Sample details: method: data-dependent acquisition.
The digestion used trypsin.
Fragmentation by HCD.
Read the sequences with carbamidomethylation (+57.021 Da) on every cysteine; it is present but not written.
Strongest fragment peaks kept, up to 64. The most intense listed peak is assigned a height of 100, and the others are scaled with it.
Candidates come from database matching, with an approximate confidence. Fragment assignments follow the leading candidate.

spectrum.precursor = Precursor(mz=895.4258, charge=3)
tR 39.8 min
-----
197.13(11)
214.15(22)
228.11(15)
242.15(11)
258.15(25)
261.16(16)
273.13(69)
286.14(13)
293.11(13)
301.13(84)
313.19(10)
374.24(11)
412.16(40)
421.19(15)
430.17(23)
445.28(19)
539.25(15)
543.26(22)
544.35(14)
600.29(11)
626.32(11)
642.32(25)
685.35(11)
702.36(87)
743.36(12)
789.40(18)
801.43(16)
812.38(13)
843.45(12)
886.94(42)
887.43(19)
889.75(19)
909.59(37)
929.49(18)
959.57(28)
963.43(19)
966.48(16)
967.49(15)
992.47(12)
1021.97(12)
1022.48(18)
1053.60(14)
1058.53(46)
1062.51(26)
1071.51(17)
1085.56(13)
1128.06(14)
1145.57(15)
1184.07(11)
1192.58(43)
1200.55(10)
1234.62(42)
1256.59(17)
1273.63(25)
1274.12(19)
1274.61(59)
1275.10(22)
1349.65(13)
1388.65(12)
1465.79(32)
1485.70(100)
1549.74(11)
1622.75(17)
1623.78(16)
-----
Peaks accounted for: no ion series assigned
Ranking: unassigned
Neutral mass: 2683.256 Da